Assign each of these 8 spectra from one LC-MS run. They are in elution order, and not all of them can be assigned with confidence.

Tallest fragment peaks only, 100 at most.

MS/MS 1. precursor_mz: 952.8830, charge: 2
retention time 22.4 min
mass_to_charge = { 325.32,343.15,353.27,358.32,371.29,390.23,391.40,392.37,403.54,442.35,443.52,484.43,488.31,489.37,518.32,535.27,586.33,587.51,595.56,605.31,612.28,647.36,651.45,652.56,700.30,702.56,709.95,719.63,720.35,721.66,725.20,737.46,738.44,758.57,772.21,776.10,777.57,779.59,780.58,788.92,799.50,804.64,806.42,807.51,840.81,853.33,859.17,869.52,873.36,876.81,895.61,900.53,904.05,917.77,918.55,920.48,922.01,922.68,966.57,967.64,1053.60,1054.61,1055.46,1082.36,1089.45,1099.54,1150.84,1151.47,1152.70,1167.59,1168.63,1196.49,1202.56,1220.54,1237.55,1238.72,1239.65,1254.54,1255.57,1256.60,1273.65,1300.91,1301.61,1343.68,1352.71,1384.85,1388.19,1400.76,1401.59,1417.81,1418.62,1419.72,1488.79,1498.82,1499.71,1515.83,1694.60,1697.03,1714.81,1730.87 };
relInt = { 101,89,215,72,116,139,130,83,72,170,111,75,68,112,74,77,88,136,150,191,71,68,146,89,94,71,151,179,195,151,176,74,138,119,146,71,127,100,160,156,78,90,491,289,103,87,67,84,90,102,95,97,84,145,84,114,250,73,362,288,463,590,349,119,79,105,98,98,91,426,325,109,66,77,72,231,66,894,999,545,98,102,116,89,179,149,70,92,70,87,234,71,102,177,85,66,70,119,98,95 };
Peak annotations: 390.23 is y3 +SQR | 518.32 is y4 +Q | 605.31 is y5 +S | 719.63 is y6 +N | 806.42 is y7 +S | 966.57 is y8 +C(cam) | 1053.60 is y9 +S | 1167.59 is y10 +N | 1254.54 is y11 +S | 1417.81 is y12 +Y | 1488.79 is y13 +A | 488.31 is b5 | 651.45 is b6 +Y | 738.44 is b7 +S | 1099.54 is b10 +NSC(cam) | 1515.83 is b14 | 1730.87 is b16 +SQ | 702.56 is y6-NH3 | 1237.55 is y11-NH3 | 720.35 is b7-H2O | 807.51 is y7 13C | 1168.63 is y10 13C
Match: (fo)-VSDSAYSNSC(cam)SNSQSQR
Confidence: speculative, 35%
Other contenders: VSDS(fo)AYSNSC(cam)SNSQSQR (speculative, 25%); VS(fo)DSAYSNSC(cam)SNSQSQR (speculative, 25%)
Species: Drosophila melanogaster

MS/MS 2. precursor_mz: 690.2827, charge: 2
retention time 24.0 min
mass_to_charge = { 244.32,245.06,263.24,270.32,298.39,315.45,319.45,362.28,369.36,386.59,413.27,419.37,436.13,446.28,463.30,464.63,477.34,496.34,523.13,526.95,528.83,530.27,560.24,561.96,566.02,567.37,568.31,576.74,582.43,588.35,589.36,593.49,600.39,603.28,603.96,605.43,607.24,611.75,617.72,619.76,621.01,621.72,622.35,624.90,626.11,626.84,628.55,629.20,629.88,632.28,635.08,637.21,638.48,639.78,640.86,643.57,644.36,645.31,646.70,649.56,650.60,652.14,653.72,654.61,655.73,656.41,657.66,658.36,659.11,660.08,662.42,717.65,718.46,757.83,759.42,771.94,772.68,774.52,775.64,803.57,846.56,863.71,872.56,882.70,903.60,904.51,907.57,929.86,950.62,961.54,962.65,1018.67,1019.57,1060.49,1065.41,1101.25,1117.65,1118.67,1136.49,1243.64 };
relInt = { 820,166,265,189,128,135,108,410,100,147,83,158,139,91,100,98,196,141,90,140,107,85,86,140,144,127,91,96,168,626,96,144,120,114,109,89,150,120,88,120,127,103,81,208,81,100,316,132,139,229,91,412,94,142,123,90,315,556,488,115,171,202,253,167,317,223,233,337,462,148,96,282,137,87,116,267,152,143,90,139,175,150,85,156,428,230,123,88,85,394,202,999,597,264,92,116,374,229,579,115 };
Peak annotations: 244.32 is y2 +PK | 315.45 is y3 +A | 645.31 is y6 +D(cam)SA | 774.52 is y7 +E | 903.60 is y8 +E | 1018.67 is y9 +D | 1117.65 is y10 +V | 263.24 is b2 +M(ox)D | 362.28 is b3 +V | 477.34 is b4 +D | 1065.41 is b9 | 1136.49 is b10 +A | 369.36 is y4-NH3 | 588.35 is b5-H2O | 589.36 is b5-H2O 13C | 775.64 is y7 13C | 904.51 is y8 13C | 1019.57 is y9 13C | 1118.67 is y10 13C
Match: M(ox)DVDEED(cam)SAAPK
Confidence: tentative, 50%
Other contenders: M(ox)DVDEE(cam)DSAAPK (speculative, 10%); M(ox)DVDE(cam)EDSAAPK (speculative, 5%); another sequence or form (speculative, 35%)

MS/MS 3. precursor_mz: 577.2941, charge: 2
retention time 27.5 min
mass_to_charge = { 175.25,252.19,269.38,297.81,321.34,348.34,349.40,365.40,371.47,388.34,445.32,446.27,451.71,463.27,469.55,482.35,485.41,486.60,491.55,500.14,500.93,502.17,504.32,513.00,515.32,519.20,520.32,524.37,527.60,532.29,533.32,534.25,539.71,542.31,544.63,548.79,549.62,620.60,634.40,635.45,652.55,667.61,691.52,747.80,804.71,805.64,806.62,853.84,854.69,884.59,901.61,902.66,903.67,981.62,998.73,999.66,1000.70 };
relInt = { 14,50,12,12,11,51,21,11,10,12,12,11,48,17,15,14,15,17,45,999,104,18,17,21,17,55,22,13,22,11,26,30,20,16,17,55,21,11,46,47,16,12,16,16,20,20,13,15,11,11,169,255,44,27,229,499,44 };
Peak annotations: 348.34 is y3 +SNK | 534.25 is y5 +AN(deam) | 635.45 is y6 +T | 902.66 is y9 +PGL | 999.66 is y10 +P | 500.14 is y10^2 | 252.19 is b3 +GPP | 981.62 is y10-H2O | 903.67 is y9 13C | 1000.70 is y10 13C
Match: GPPPGLTAN(deam)SNK
Confidence: good, 95%
Other contenders: none close
Error: -3.3 ppm
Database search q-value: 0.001
Species: Drosophila melanogaster

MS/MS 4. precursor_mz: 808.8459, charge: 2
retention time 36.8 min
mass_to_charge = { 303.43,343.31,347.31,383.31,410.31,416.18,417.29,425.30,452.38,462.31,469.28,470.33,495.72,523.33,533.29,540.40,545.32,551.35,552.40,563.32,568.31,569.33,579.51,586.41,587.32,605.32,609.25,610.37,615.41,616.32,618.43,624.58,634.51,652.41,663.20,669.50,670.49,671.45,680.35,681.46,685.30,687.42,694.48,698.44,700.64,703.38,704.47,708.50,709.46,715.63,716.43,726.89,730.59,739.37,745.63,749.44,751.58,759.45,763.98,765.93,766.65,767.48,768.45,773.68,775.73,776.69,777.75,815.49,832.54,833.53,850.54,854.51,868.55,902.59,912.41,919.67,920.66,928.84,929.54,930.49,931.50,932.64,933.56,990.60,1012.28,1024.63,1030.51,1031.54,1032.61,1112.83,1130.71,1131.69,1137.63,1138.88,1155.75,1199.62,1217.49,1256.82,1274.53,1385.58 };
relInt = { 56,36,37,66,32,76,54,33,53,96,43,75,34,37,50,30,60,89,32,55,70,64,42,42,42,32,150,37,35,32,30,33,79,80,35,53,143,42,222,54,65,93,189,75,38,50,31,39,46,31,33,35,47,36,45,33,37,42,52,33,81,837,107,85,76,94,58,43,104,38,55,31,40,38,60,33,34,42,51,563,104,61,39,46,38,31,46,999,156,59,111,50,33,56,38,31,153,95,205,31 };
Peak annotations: 347.31 is y3 +DGR | 462.31 is y4 +N(deam) | 609.25 is y5 +M(ox) | 680.35 is y6 +A | 767.48 is y7 +S | 930.49 is y8 +Y | 1031.54 is y9 +T | 1130.71 is y10 +V | 1217.49 is y11 +S | 1274.53 is y12 +G | 694.48 is y13^2 +L | 343.31 is b3 +DNL | 586.41 is b6 +GSV | 687.42 is b7 +T | 850.54 is b8 +Y | 1385.58 is b13 | 749.44 is y7-H2O | 912.41 is y8-H2O | 1199.62 is y11-H2O | 383.31 is b4-NH3 | 469.28 is b5-H2O | 470.33 is b5-NH3 | 568.31 is b6-H2O | 669.50 is b7-H2O | 670.49 is b7-NH3 | 832.54 is b8-H2O | 990.60 is b10-H2O | 1137.63 is b11-H2O | 610.37 is y5 13C | 671.45 is b7-NH3 13C | 681.46 is y6 13C | 768.45 is y7 13C | 931.50 is y8 13C | 1032.61 is y9 13C | 1131.69 is y10 13C
Match: DNLGSVTYSAM(ox)N(deam)DGR
Confidence: firm, 98%
Other contenders: none close
Error: -0.7 ppm
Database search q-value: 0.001
Species: Drosophila melanogaster

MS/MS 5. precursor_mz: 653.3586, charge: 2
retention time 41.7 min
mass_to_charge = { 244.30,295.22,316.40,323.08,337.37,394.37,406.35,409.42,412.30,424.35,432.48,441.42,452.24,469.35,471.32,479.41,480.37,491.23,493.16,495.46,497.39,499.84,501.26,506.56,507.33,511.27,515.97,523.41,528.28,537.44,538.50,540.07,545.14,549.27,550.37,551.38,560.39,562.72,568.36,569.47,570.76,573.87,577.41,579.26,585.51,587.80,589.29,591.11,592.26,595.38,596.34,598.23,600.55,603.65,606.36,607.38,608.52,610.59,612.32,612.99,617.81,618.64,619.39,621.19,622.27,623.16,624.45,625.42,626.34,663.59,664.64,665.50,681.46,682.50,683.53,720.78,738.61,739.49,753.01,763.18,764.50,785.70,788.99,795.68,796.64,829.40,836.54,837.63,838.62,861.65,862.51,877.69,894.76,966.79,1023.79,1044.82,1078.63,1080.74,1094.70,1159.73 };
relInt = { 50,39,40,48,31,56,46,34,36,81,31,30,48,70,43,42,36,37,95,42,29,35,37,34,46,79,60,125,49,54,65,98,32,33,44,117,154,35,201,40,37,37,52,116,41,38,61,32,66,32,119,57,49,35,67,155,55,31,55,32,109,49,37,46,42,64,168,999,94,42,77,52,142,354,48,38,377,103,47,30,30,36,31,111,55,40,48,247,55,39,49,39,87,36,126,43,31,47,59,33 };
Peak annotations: 471.32 is y5 | 625.42 is y7 +PG | 738.61 is y8 +I | 837.63 is y9 +V | 1023.79 is y11 +GE | 1094.70 is y12 +A | 596.34 is y13^2 +P | 469.35 is b5 | 568.36 is b6 +V | 681.46 is b7 +I | 1159.73 is b13 | 550.37 is b6-H2O | 551.38 is b6-NH3 | 569.47 is b6 13C | 626.34 is y7 13C | 739.49 is y8 13C | 838.62 is y9 13C
Match: (cam)-GPAGEVIPGPVGAK
Confidence: tentative, 60%
Other contenders: GPAGE(cam)VIPGPVGAK (speculative, 10%); another sequence or form (speculative, 30%)

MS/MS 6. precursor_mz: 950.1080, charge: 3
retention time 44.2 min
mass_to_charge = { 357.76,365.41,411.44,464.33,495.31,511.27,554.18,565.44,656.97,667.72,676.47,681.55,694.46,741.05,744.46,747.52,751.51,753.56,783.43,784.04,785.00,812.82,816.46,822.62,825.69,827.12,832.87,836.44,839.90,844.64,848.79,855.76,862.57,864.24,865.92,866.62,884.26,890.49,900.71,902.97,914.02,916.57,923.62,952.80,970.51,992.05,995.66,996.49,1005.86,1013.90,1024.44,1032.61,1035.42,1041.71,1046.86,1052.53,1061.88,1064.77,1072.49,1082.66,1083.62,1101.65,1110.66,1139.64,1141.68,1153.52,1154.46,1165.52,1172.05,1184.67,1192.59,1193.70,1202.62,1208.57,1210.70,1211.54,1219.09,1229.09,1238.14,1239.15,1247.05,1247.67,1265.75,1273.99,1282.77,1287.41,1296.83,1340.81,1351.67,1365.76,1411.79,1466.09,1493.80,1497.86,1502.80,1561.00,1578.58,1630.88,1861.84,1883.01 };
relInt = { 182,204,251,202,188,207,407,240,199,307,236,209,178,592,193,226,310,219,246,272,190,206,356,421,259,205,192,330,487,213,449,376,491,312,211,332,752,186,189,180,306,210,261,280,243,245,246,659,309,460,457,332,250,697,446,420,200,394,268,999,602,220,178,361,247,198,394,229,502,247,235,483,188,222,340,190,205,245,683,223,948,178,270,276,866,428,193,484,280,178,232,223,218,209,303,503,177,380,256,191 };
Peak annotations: 464.33 is y4 | 565.44 is y5 +T | 694.46 is y6 +E | 866.62 is y8 +TA | 995.66 is y9 +E | 1082.66 is y10 +S | 1153.52 is y11 +A | 900.71 is y17^2 | 1247.05 is y24^2 | 753.56 is b7 | 1265.75 is b12 | 784.04 is b15^2 +EAT | 848.79 is b16^2 +E | 884.26 is b17^2 +A | 992.05 is b19^2 +SE | 1287.41 is b25^2 | 1351.67 is b26^2 +E | 1247.67 is b12-H2O | 1083.62 is y10 13C
Match: VE(cam)APAEVAKPESEATEASETAETSTEK
Confidence: speculative, 25%
Other contenders: (cam)-VEAPAEVAKPESEATEASETAETSTEK (speculative, 25%); VEAPAE(cam)VAKPESEATEASETAETSTEK (speculative, 10%); VEAPAEVAK(cam)PESEATEASETAETSTEK (speculative, 5%); another sequence or form (speculative, 35%)

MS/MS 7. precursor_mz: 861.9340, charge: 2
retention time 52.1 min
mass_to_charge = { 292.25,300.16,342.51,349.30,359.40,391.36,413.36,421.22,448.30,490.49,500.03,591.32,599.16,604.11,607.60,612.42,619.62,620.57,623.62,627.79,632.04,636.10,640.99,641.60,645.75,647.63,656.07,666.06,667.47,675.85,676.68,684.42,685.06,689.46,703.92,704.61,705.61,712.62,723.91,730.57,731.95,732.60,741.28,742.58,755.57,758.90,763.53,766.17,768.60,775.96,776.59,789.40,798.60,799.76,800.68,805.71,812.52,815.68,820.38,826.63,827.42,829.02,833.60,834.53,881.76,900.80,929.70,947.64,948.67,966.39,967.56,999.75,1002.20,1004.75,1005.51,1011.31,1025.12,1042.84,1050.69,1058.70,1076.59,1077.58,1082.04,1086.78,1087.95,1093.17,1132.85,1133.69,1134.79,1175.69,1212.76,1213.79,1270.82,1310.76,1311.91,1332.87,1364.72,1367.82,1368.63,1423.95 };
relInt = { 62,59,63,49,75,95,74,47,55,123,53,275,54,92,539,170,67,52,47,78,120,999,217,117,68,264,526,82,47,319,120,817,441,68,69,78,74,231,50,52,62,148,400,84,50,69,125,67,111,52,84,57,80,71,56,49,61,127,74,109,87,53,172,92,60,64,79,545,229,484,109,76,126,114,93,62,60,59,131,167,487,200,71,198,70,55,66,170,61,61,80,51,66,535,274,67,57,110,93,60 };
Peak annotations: 391.36 is y3 +SER | 490.49 is y4 +V | 591.32 is y5 +T | 704.61 is y6 +L | 833.60 is y7 +E | 947.64 is y8 +N | 1076.59 is y9 +E | 607.60 is y10^2 +H | 1310.76 is y11 +P | 656.07 is y11^2 | 1423.95 is y12 +L | 712.62 is y12^2 | 805.71 is y13^2 +E(cam) | 300.16 is b2 +LE(cam) | 413.36 is b3 +L | 647.63 is b5 +PH | 776.59 is b6 +E | 1132.85 is b9 +NEL | 1332.87 is b11 +TV | 929.70 is y8-H2O | 1058.70 is y9-H2O | 619.62 is a5 | 834.53 is y7 13C | 948.67 is y8 13C | 1077.58 is y9 13C | 1311.91 is y11 13C
Match: LE(cam)LPHENELTVSER
Confidence: tentative, 50%
Other contenders: (cam)-LELPHENELTVSER (speculative, 20%); another sequence or form (speculative, 30%)

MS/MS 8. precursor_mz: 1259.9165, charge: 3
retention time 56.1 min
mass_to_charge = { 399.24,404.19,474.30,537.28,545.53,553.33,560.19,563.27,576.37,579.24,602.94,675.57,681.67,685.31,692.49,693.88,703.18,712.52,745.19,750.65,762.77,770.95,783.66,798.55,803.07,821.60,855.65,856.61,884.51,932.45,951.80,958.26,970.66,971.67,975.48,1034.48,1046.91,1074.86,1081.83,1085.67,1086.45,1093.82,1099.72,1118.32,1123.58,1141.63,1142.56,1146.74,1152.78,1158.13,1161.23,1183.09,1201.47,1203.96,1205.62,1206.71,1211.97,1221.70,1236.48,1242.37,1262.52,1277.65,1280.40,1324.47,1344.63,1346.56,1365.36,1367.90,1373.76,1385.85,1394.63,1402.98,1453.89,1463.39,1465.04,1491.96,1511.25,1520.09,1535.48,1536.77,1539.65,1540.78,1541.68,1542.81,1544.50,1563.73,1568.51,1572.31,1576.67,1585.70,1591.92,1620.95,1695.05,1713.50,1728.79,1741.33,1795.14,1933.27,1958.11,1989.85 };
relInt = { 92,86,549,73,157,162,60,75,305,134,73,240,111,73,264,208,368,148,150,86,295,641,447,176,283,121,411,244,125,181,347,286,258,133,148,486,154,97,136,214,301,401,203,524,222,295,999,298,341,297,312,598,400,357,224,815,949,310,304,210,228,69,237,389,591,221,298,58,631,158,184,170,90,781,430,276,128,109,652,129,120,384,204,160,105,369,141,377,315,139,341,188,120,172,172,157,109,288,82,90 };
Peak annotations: 1086.45 is y9 | 1205.62 is y22^2 | 1346.56 is b24^2 | 685.31 is y12-H2O^2 | 560.19 is b4-H2O
Match: DEWFTEVDETDGTALPEMPILTVTVHDEDETNK isolated at M+1
Confidence: tentative, 50%
Other contenders: RTGVQEANWYGSITQASTVFIGSDEDGGDVYVPMK (speculative, 10%); another sequence or form (tentative, 40%)

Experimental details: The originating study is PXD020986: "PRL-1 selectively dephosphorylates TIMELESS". Source species: Drosophila melanogaster. tagged TIM or PER with kinases, plus PRL-1 or PRL-1 dsRNA. Sample details: strain: S2; material: cells, immunoprecipitated gel band. The protein sample was treated with trypsin for digestion. Instrument and fragmentation method: LTQ Orbitrap Elite, CID. Fragment tolerance: 0.5 m/z.